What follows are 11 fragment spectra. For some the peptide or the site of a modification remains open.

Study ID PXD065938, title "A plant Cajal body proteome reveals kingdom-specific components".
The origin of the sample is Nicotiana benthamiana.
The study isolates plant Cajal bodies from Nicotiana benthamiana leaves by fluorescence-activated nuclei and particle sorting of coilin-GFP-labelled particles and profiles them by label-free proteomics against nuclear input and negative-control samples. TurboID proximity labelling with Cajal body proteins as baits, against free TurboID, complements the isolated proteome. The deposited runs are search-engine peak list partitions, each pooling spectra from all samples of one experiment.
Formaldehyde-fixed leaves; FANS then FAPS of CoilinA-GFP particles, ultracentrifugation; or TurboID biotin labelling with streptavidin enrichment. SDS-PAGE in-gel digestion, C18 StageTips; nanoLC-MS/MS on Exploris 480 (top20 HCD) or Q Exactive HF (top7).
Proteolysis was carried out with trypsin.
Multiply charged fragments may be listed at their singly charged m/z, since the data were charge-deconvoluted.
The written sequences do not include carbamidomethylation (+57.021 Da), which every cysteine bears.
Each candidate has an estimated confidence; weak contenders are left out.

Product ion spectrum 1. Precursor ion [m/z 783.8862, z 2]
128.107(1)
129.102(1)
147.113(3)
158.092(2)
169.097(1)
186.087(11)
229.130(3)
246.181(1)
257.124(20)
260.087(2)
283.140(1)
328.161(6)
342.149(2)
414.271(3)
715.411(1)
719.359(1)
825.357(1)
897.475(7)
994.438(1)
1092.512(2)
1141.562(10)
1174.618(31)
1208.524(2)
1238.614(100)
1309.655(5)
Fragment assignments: 129.102 = y1-H2O; 147.113 = y1; 158.092 = a2; 169.097 = internal-AP; 186.087 = b2; 229.130 = a3; 246.181 = y2; 257.124 = b3; 328.161 = b4; 342.149 = internal-PPM[Oxidation]; 414.271 = y4; 897.475 = y9; 1141.562 = y11; 1174.618 = y12-CH4SO; 1238.614 = y12; 1309.655 = y13
Peptide: NAAAPPM[Oxidation]PNGNTPAVK picked at isotope +1 (high, 85%); something else (very low, 15%)
Neutral mass: 1565.758 Da (M+1 peak)

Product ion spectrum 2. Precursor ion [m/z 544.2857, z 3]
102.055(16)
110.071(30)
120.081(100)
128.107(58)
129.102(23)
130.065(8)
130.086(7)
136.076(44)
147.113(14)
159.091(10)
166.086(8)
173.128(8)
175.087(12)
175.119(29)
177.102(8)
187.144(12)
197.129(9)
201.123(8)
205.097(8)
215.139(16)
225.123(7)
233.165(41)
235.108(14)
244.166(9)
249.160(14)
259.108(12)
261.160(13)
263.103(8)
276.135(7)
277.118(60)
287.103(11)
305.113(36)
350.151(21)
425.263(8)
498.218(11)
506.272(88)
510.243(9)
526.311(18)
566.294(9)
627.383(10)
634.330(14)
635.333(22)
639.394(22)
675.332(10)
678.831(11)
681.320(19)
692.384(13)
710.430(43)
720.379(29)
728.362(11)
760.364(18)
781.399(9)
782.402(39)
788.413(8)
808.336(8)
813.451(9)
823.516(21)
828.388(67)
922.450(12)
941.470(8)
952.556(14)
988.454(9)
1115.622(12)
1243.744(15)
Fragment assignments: 102.055 = immonium E; 110.071 = immonium H; 128.107 = a1; 136.076 = immonium Y; 175.119 = y1; 215.139 = a2; 225.123 = b2-H2O; 425.263 = y3; 498.218 = b5-H2O; 526.311 = y4; 639.394 = y5; 710.430 = y6; 808.336 = b7; 823.516 = y7; 952.556 = y8; 1115.622 = y9
Peptide: [Acetyl]-LSDSAYEIALTHIR (moderate, 80%); something else (very low, 20%)
Neutral mass: 1629.835 Da

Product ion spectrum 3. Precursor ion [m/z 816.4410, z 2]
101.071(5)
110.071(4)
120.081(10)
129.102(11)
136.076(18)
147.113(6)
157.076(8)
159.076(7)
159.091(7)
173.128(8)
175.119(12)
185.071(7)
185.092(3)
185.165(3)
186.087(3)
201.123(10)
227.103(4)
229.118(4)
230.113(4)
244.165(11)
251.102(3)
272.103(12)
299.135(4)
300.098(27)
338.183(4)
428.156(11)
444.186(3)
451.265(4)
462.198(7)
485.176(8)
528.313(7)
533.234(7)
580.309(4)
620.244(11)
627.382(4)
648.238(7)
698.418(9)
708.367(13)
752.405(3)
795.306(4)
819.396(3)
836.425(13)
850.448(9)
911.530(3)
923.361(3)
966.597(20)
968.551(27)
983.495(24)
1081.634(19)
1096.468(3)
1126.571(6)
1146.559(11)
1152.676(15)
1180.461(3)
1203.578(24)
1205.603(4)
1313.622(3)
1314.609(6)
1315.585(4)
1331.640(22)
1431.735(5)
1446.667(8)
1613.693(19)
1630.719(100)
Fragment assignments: 129.102 = y1-H2O; 136.076 = immonium Y; 147.113 = y1; 159.076 = b2; 230.113 = b3; 244.165 = y2; 299.135 = b4-H2O; 462.198 = b5-H2O; 528.313 = y5; 533.234 = b6-H2O; 627.382 = y6; 698.418 = y7; 911.530 = y9; 968.551 = y10; 1081.634 = y11; 1152.676 = y12
Peptide: SAASYALGNVAVGNLPK (moderate, 75%); something else (very low, 25%)
Neutral mass: 1630.867 Da

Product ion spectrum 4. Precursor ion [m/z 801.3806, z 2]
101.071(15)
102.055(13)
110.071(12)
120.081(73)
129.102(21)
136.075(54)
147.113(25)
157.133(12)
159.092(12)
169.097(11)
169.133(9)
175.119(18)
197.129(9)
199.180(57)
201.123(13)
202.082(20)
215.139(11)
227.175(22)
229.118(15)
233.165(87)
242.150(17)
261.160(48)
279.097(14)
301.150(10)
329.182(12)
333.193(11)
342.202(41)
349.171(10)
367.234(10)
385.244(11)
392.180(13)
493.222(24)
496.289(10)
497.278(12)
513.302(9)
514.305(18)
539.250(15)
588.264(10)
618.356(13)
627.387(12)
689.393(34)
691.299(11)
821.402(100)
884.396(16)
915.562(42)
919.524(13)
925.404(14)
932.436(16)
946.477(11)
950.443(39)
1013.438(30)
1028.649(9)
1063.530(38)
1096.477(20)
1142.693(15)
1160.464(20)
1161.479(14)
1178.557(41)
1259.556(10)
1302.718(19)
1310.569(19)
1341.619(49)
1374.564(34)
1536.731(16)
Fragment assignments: 102.055 = immonium E; 129.102 = y1-H2O; 136.075 = immonium Y; 147.113 = y1; 159.092 = immonium W; 199.180 = a2; 227.175 = b2; 333.193 = y2; 342.202 = b3; 392.180 = internal-DYL; 493.222 = y3; 884.396 = y6; 1013.438 = y7; 1096.477 = y8-CH4SO; 1160.464 = y8; 1310.569 = y10-CH4SO; 1374.564 = y10
Peptide: LLDVM[Oxidation]EDYLCWK picked at isotope +1 (high, 90%)
Neutral mass: 1600.747 Da (M+1 peak)

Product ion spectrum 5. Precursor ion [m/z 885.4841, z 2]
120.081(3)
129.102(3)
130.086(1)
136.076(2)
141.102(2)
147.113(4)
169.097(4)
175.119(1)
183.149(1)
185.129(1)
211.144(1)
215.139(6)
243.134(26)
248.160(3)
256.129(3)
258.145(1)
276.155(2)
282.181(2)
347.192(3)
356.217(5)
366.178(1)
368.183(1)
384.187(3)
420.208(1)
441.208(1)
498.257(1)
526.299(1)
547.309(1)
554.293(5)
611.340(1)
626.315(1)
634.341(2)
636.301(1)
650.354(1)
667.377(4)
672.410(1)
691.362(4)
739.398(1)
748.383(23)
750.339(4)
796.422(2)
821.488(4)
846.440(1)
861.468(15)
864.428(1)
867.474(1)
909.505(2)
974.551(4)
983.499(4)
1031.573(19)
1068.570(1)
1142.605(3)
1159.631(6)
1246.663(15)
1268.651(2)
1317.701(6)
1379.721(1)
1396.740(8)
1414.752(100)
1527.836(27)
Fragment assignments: 129.102 = y1-H2O; 130.086 = y1-NH3; 141.102 = internal-PA-CO; 147.113 = y1; 169.097 = internal-PA; 183.149 = internal-LP-CO; 185.129 = internal-LA; 211.144 = internal-LP; 215.139 = a2; 243.134 = b2; 256.129 = internal-PAS; 258.145 = y2-H2O; 276.155 = y2; 282.181 = internal-LPA; 347.192 = y3; 356.217 = b3; 384.187 = internal-PASQ; 441.208 = internal-PASQG; 547.309 = y5; 554.293 = internal-PASQGL; 611.340 = b6; 634.341 = y6; 650.354 = y14-H2O^2+; 691.362 = y7; 739.398 = b7; 748.383 = y8; 796.422 = b8; 861.468 = y9; 909.505 = b9; 974.551 = y10; 1031.573 = y11; 1142.605 = y12-NH3; 1159.631 = y12; 1246.663 = y13; 1317.701 = y14; 1396.740 = y15-H2O; 1414.752 = y15; 1527.836 = y16
Peptide: IELPASQGLIGGSSLAEK (moderate, 75%); something else (very low, 25%)
Neutral mass: 1768.954 Da

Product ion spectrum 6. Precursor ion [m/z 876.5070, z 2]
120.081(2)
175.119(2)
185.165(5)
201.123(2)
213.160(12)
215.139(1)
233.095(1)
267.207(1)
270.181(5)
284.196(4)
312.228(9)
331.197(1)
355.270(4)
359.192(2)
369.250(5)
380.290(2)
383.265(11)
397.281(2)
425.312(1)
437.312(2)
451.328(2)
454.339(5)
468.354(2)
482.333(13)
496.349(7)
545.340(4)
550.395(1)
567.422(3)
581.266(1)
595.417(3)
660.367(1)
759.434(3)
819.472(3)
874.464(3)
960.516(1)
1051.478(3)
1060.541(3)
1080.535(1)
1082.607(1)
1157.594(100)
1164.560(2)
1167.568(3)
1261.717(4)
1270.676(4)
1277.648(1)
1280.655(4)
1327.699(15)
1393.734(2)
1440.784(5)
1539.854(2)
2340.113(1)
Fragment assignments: 175.119 = y1; 185.165 = a2; 201.123 = internal-TV; 213.160 = b2; 270.181 = internal-VLG; 284.196 = internal-LGI; 312.228 = b3; 369.250 = internal-VVLG; 383.265 = internal-VLGI; 425.312 = b4; 454.339 = a5; 482.333 = b5; 545.340 = y5; 567.422 = a6; 595.417 = b6; 660.367 = y6; 759.434 = y7; 874.464 = y8; 1060.541 = y9; 1157.594 = y10; 1270.676 = y11; 1327.699 = y12; 1440.784 = y13; 1539.854 = y14
Peptide: LVVLGIPWDVDTVGLR (moderate, 75%); something else (very low, 25%)
Neutral mass: 1750.999 Da

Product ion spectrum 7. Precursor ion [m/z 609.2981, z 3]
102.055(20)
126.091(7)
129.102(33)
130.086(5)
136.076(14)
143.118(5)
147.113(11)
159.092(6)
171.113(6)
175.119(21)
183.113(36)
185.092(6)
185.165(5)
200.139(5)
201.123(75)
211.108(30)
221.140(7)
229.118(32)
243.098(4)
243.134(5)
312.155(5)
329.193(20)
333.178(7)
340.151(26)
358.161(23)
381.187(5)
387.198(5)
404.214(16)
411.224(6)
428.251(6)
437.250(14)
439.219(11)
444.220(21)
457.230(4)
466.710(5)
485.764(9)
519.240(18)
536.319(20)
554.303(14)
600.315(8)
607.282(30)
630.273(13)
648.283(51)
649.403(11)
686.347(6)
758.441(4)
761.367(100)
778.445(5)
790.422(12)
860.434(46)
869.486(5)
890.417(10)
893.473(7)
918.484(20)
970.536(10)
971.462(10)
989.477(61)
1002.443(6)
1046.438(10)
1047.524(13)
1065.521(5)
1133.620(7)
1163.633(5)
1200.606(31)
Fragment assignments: 102.055 = immonium E; 136.076 = immonium Y; 175.119 = y1; 387.198 = b3; 437.250 = y3; 536.319 = y4; 649.403 = y5; 778.445 = y6; 893.473 = y7; 1046.438 = b9; 1065.521 = y9
Peptide: TERDEKGDDELVVYR picked at isotope +2 (high, 90%)
Neutral mass: 1824.872 Da (M+2 peak)

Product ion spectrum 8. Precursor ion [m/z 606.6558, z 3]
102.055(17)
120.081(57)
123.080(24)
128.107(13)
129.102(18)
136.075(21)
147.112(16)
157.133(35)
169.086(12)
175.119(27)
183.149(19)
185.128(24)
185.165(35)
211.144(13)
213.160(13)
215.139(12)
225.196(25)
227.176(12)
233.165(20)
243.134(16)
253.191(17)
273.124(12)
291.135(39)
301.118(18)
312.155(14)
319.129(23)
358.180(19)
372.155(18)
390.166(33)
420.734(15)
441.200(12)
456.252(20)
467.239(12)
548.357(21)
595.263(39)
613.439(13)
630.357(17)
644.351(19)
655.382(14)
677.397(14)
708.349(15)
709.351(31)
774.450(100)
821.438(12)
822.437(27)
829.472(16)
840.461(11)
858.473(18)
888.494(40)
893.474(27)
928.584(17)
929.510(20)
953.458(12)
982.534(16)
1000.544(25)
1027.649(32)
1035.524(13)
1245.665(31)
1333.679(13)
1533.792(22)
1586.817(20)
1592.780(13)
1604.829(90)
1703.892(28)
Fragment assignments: 102.055 = a1; 120.081 = immonium F; 175.119 = y1; 312.155 = b3-H2O; 358.180 = internal-PLM[Oxidation]; 441.200 = b4-H2O; 548.357 = y4; 677.397 = y5; 774.450 = y6; 888.494 = y7; 1035.524 = y8; 1245.665 = y10
Peptide: ESIELPLM[Oxidation]NPELFLR picked at isotope +1 (very high, 98%)
Neutral mass: 1816.946 Da (M+1 peak)

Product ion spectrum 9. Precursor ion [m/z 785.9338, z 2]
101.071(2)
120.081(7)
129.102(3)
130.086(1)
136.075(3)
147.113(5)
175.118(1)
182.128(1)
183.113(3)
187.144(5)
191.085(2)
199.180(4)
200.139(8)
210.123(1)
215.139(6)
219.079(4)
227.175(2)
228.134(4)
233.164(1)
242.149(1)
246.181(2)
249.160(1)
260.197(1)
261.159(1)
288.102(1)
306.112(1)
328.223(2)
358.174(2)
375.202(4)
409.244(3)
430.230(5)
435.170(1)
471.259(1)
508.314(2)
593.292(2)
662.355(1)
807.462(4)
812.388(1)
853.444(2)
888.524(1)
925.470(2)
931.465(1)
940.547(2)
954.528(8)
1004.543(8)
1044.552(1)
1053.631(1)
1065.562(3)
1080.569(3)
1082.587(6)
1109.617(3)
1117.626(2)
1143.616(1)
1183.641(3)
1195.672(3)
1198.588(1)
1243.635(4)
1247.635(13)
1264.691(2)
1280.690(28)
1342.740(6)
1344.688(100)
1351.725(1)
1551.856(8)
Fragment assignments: 101.071 = a1; 120.081 = immonium F; 129.102 = y1-H2O; 130.086 = y1-NH3; 136.075 = immonium Y; 147.113 = y1; 200.139 = a2; 210.123 = b2-H2O; 228.134 = b2; 246.181 = y2; 358.174 = b3-NH3; 375.202 = b3; 409.244 = y3; 471.259 = b4-NH3; 508.314 = y4; 807.462 = y7; 931.465 = b8-H2O; 954.528 = y8; 1044.552 = b9-H2O; 1065.562 = y9-NH3; 1082.587 = y9; 1143.616 = b10-H2O; 1195.672 = y10; 1342.740 = y11
Peptide: QVFLQFGEIVYVK picked at isotope +1 (high, 90%)
Neutral mass: 1569.853 Da (M+1 peak)

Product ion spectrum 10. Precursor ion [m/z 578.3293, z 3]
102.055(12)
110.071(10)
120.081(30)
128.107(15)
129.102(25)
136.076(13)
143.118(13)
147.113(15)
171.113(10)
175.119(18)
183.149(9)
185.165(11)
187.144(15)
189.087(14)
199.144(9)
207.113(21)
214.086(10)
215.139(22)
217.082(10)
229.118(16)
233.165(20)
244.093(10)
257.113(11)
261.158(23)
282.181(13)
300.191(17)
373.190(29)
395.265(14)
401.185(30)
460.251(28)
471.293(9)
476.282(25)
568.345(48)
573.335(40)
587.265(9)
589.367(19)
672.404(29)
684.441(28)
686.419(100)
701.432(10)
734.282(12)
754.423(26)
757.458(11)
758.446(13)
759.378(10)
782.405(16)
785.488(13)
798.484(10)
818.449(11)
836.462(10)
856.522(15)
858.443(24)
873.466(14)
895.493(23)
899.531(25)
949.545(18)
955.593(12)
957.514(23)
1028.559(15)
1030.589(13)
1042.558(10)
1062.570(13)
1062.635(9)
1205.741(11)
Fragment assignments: 102.055 = a1; 110.071 = immonium H; 175.119 = y1; 244.093 = b2; 282.181 = internal-APL; 476.282 = y4; 589.367 = y5; 686.419 = y6; 757.458 = y7; 759.378 = b7-H2O; 856.522 = y8; 858.443 = b8-H2O; 955.593 = y9; 957.514 = b9-H2O; 1028.559 = b10-H2O; 1205.741 = y11
Peptide: ENVSPHLVVAPLSTLR picked at isotope +1 (very high, 99%)
Neutral mass: 1731.966 Da (M+1 peak)

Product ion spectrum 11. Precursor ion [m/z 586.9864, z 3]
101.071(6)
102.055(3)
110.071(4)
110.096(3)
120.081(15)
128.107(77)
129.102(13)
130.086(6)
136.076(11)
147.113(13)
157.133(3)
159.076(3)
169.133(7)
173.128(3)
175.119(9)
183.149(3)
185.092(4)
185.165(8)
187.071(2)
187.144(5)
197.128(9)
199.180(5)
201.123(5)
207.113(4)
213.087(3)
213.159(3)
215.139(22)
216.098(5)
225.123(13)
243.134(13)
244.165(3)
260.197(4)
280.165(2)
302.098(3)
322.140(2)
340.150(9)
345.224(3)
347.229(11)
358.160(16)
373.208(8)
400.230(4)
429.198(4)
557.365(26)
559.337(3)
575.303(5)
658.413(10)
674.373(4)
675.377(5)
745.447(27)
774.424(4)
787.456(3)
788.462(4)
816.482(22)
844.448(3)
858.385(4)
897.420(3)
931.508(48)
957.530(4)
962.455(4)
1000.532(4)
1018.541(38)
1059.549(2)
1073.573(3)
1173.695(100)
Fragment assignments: 101.071 = a1; 102.055 = immonium E; 129.102 = y1-H2O; 130.086 = y1-NH3; 147.113 = y1; 373.208 = y3; 575.303 = y5; 674.373 = y6; 675.377 = y6 M+1; 787.456 = y7; 788.462 = y7 M+1
Peptide: QQIEETQIIVTTPEK picked at isotope +2 (low, 55%); something else (low, 45%)
Neutral mass: 1757.937 Da (M+2 peak)